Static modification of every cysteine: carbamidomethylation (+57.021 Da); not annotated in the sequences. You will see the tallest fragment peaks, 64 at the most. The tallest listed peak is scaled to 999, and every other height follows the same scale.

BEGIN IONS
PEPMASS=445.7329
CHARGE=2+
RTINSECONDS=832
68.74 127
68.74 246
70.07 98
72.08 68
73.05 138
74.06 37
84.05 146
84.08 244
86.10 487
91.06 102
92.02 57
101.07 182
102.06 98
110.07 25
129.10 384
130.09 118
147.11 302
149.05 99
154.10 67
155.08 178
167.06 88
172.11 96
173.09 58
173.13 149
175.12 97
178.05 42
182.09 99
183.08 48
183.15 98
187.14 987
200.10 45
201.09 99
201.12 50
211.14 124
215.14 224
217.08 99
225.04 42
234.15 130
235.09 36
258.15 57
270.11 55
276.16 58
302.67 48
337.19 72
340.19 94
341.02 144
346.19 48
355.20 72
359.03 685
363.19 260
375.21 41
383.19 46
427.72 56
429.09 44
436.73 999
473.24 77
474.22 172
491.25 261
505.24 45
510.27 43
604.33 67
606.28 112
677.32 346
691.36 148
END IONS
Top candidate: QASLQSEK (0.99)
Mods: none; Elemental formula: C36H63N11O15; Calculated mass: 889.4505 Da; Share of listed intensity explained: 47%; Backbone bonds with an ion: 6 of 7; Neutral mass: 889.451 Da
Annotated peaks: imm E-H2O = 84.05 | imm K-NH3 = 84.08 | imm L/I = 86.10 | a1 = 101.07 | imm E = 102.06 | y1-H2O = 129.10 | y1-NH3 = 130.09 | y1 = 147.11 | a2 = 172.11 | b2-H2O = 182.09 | b2-NH3 = 183.08 | b2 = 200.10 | y2-H2O = 258.15 | b3-NH3 = 270.11 | y2 = 276.16 | y5(2+) = 302.67 | y6(2+) = 346.19 | y3 = 363.19 | b4-NH3 = 383.19 | parent-H2O(2+) = 436.73 | y4-H2O = 473.24 | y4-NH3 = 474.22 | y4 = 491.25 | b5-H2O = 510.27 | y5 = 604.33 | y6 = 691.36

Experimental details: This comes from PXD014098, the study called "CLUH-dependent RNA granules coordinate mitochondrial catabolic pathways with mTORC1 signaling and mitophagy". Sample organism: Mus musculus. Sample conditions: material: primary hepatocytes; genotype: liver-specific Cluh knockout. Digestion was done with trypsin. Setup: Q Exactive, HCD.